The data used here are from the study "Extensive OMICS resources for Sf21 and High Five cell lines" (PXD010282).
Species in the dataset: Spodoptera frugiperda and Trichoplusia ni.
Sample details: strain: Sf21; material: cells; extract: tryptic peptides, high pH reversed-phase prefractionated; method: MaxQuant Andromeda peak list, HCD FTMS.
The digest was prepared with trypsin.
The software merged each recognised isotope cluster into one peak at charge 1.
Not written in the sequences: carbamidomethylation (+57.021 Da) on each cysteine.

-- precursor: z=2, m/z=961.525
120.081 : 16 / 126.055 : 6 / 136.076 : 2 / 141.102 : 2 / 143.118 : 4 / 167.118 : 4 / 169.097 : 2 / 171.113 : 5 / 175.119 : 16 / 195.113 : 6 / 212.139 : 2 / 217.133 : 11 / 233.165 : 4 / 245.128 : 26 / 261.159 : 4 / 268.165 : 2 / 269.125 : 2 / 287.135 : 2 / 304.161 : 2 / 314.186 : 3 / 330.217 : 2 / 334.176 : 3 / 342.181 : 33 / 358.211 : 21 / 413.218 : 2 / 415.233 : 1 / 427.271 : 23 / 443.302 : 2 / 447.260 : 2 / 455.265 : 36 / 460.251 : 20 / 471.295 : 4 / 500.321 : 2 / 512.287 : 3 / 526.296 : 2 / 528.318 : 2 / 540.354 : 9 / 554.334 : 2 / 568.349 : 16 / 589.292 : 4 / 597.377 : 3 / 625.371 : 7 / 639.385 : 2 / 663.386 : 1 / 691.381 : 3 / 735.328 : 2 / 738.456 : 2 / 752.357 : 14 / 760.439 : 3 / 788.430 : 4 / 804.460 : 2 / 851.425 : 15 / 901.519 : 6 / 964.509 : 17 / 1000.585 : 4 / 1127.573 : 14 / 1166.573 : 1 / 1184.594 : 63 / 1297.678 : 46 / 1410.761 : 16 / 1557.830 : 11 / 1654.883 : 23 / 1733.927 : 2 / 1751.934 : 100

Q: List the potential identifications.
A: VAPPFILGYLVYEGVER
Confidence: almost certain, 99%
Alternatives: none

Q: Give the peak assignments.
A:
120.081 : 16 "imm. F" / 126.055 : 6 "?" / 136.076 : 2 "imm. Y" / 141.102 : 2 "internal AP-CO" / 143.118 : 4 "a2" / 167.118 : 4 "internal PP-CO" / 169.097 : 2 "internal AP" / 171.113 : 5 "b2" / 175.119 : 16 "y1" / 195.113 : 6 "internal PP" / 212.139 : 2 "?" / 217.133 : 11 "internal PF-CO" / 233.165 : 4 "internal FI-CO" / 245.128 : 26 "internal PF" / 261.159 : 4 "internal FI" / 268.165 : 2 "b3" / 269.125 : 2 "?" / 287.135 : 2 "y2-NH3" / 304.161 : 2 "y2" / 314.186 : 3 "?" / 330.217 : 2 "?" / 334.176 : 3 "internal LGY" / 342.181 : 33 "internal PPF" / 358.211 : 21 "internal PFI" / 413.218 : 2 "internal APPF" / 415.233 : 1 "?" / 427.271 : 23 "?" / 443.302 : 2 "?" / 447.260 : 2 "internal ILGY" / 455.265 : 36 "internal PPFI" / 460.251 : 20 "y4" / 471.295 : 4 "internal PFIL" / 500.321 : 2 "?" / 512.287 : 3 "b5" / 526.296 : 2 "?" / 528.318 : 2 "internal PFILG" / 540.354 : 9 "?" / 554.334 : 2 "?" / 568.349 : 16 "internal PPFIL" / 589.292 : 4 "y5" / 597.377 : 3 "a6" / 625.371 : 7 "b6" / 639.385 : 2 "?" / 663.386 : 1 "?" / 691.381 : 3 "internal PFILGY" / 735.328 : 2 "y6-NH3" / 738.456 : 2 "b7" / 752.357 : 14 "y6" / 760.439 : 3 "?" / 788.430 : 4 "?" / 804.460 : 2 "?" / 851.425 : 15 "y7" / 901.519 : 6 "?" / 964.509 : 17 "y8" / 1000.585 : 4 "?" / 1127.573 : 14 "y9" / 1166.573 : 1 "y10-H2O" / 1184.594 : 63 "y10" / 1297.678 : 46 "y11" / 1410.761 : 16 "y12" / 1557.830 : 11 "y13" / 1654.883 : 23 "y14" / 1733.927 : 2 "y15-H2O" / 1751.934 : 100 "y15"

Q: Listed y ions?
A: y1, y2, y4, y5, y6, y7, y8, y9, y10, y11, y12, y13, y14 and y15.

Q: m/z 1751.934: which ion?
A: For m/z 1751.934, the assignment is y15: the last 15 residues (PPFILGYLVYEGVER), charge 1+.

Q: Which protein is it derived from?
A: Cytochrome b-c1 complex subunit 8 (LOC118263315, A0A2H1VN79, Spodoptera frugiperda), residues 49 to 65.